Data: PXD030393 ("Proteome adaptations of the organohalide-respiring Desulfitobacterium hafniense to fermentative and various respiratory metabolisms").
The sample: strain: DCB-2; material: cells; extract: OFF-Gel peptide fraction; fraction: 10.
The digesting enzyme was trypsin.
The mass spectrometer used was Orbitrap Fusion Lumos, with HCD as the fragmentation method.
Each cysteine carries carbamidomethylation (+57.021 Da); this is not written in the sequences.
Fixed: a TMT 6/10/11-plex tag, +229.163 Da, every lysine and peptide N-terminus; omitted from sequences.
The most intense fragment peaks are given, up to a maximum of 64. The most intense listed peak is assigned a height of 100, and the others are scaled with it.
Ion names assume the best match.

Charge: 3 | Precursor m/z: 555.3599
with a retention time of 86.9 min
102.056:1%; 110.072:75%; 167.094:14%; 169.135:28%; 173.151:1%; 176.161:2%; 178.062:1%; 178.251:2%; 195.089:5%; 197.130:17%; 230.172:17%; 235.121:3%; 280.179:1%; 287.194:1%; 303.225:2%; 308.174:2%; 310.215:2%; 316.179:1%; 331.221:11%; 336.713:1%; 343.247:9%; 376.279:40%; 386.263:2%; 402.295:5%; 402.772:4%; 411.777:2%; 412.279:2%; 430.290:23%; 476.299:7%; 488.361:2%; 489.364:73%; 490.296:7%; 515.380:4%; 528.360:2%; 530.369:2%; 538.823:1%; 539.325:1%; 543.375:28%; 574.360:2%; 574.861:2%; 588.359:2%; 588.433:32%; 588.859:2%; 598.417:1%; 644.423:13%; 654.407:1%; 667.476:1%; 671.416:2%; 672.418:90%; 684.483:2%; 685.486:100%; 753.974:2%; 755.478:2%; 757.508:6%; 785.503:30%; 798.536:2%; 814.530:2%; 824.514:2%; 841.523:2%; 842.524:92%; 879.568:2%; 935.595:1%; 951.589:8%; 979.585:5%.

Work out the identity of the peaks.
102.056  imm E
110.072  imm H
167.094  internal GH-CO
169.135  internal PV-CO
195.089  internal GH
197.130  internal PV
230.172  whole tag
235.121  internal HP
303.225  a1
308.174  internal IGH
310.215  internal PVI
331.221  b1
343.247  y4++
376.279  y1
402.295  a2
411.777  y5++
412.279  b2-H2O
430.290  b2
489.364  y2
490.296  b7++
515.380  a3
538.823  b8++
539.325  b8++ M+1
543.375  b3
588.359  b9++
588.433  y3
588.859  b9++ M+1
644.423  a4
654.407  b4-H2O
667.476  y4-H2O
672.418  b4
685.486  y4
757.508  a5
785.503  b5
814.530  a6
824.514  b6-H2O
842.524  b6
879.568  y6
951.589  a7
979.585  b7

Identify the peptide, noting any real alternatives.
TVLEIGHPVIK
Match confidence: very strong
Not ruled out: none in contention

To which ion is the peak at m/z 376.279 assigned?
The ion y1 accounts for m/z 376.279: the last residue (K), charge 1+.